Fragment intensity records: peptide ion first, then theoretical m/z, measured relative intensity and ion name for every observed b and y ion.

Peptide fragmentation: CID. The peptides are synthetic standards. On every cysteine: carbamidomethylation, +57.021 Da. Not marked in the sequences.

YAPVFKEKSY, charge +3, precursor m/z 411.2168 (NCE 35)
(182.08 1) y1
(199.11 1) y3++
(235.11 8) b2
(499.27 100) y8++
(525.78 2) b9++
(526.25 2) y4
(534.79 12) y9++
(801.41 2) y6

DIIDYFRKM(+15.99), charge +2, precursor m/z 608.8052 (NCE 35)
(229.12 29) b2
(294.15 4) y2
(342.20 7) b3
(380.69 22) y5++
(438.21 23) y6++
(450.25 10) y3
(457.23 13) b4
(462.23 12) b7++
(494.75 100) y7++
(526.28 2) b8++
(551.29 35) y8++
(597.32 24) y4
(620.29 2) b5
(760.38 43) y5
(767.36 1) b6
(875.41 60) y6
(923.46 8) b7
(988.49 23) y7
(1051.56 15) b8

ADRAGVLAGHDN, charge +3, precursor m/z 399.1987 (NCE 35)
(133.06 1) y1
(187.07 2) b2
(248.09 4) y2
(257.11 31) y5++
(285.65 15) b6++
(313.65 94) y6++
(342.20 74) b7++
(343.17 26) b3
(363.18 26) y7++
(377.71 62) b8++
(385.15 4) y3
(414.21 1) b4
(442.17 78) y4
(471.23 3) b5
(474.75 2) b10++
(505.26 2) y10++
(513.21 100) y5
(532.27 8) b11++
(562.78 1) y11++
(570.30 62) b6
(626.29 18) y6
(683.38 18) b7

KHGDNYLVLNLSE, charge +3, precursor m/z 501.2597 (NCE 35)
(148.06 8) y1
(235.09 13) y2
(348.18 2) y3
(358.16 3) b6++
(414.70 17) b7++
(462.22 1) y4
(464.24 10) b8++
(520.78 4) b9++
(575.30 2) y5
(577.80 12) b10++
(634.34 51) b11++
(674.37 2) y6
(677.86 100) b12++

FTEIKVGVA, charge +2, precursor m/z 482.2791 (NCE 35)
(249.12 24) b2
(345.21 3) y4
(358.22 1) y7++
(359.71 9) b6++
(378.17 7) b3
(408.74 5) y8++
(437.76 9) b8++
(473.31 100) y5
(491.25 6) b4
(586.39 18) y6
(619.34 2) b5
(715.43 60) y7
(718.41 2) b6
(775.43 1) b7
(816.48 4) y8
(874.50 5) b8

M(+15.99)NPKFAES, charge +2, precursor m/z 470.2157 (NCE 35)
(235.09 6) y2
(262.09 42) b2
(306.13 3) y3
(317.65 1) b5++
(353.17 8) b6++
(359.14 2) b3
(417.69 100) b7++
(453.20 18) y4
(487.23 7) b4
(581.29 3) y5
(634.30 5) b5
(678.35 99) y6
(705.34 19) b6
(792.39 3) y7
(834.38 57) b7

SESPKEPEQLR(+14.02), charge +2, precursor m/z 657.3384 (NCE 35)
(189.13 3) y1
(217.08 3) b2
(265.13 2) b5++
(302.22 4) y2
(304.11 3) b3
(401.17 2) b4
(430.28 16) y3
(442.70 11) b8++
(457.26 20) y7++
(505.79 92) y8++
(529.26 7) b5
(549.30 100) y9++
(559.32 3) y4
(563.27 9) b10++
(613.82 3) y10++
(755.36 1) b7
(785.42 60) y6
(884.40 5) b8
(913.51 10) y7
(1010.56 20) y8
(1012.46 2) b9
(1097.59 4) y9
(1125.54 6) b10

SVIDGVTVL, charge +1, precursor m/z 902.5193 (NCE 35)
(332.22 2) y3
(472.24 13) b5
(488.31 2) y5
(571.31 20) b6
(603.33 19) y6
(672.36 22) b7
(716.42 49) y7
(771.42 100) b8

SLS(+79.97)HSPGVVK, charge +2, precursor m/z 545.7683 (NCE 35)
(201.12 6) b2
(246.18 19) y2
(293.68 4) y6++
(345.25 3) y3
(373.65 2) b7++
(402.27 28) y4
(423.18 2) b8++
(445.71 100) y8++
(472.72 2) b9++
(499.32 91) y5
(502.25 9) y9++
(505.18 25) b4
(586.36 2) y6
(592.21 19) b5
(689.27 1) b6
(746.29 3) b7
(845.36 20) b8
(890.41 19) y8
(944.42 18) b9

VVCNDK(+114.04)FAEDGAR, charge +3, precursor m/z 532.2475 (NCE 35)
(175.12 3) y1
(199.14 11) b2
(246.16 1) y2
(274.13 1) y5++
(303.18 8) y3
(309.65 3) y6++
(359.17 5) b3
(383.18 6) y7++
(415.69 3) b6++
(418.20 19) y4
(473.22 2) b4
(489.23 14) b7++
(504.25 14) y8++
(524.75 11) b8++
(547.25 27) y5
(561.76 3) y9++
(588.24 7) b5
(589.27 10) b9++
(618.28 29) y6
(646.78 6) b10++
(675.29 3) b11++
(698.80 100) y11++
(710.81 2) b12++
(748.33 15) y12++
(765.35 7) y7
(830.38 3) b6
(977.45 2) b7
(1048.49 1) b8

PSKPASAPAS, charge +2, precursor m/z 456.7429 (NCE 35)
(185.09 7) b2
(274.14 74) y3
(313.19 21) b3
(320.18 3) b7++
(345.18 10) y4
(364.70 1) y8++
(368.70 16) b8++
(404.22 62) b9++
(408.22 3) y9++
(410.24 5) b4
(432.21 3) y5
(481.28 11) b5
(503.25 2) y6
(568.31 13) b6
(600.30 29) y7
(639.35 100) b7
(728.39 14) y8
(736.40 1) b8
(807.44 3) b9
(815.43 15) y9

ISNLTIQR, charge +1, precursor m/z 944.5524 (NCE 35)
(303.18 21) y2
(315.17 48) b3
(416.26 55) y3
(428.25 42) b4
(517.31 48) y4
(529.30 88) b5
(630.39 100) y5
(642.38 67) b6
(744.44 85) y6
(770.44 27) b7
(831.47 36) y7

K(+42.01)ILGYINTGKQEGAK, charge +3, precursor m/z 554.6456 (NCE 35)
(266.64 1) y5++
(275.17 1) y3
(284.20 12) b2
(397.28 5) b3
(466.74 1) y9++
(523.29 3) y10++
(532.27 1) y5
(604.82 3) y11++
(617.37 1) b5
(633.33 32) y12++
(689.87 100) y13++
(717.39 1) y7
(746.41 6) y14++
(818.44 1) y8
(932.48 1) y9

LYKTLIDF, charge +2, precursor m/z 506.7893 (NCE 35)
(166.09 38) y1
(277.15 37) b2
(281.11 57) y2
(366.74 2) b6++
(394.20 17) y3
(405.25 15) b3
(424.25 60) b7++
(450.25 4) y7++
(608.33 24) y5
(619.38 23) b5
(732.47 83) b6
(736.42 100) y6
(847.49 64) b7
(899.49 13) y7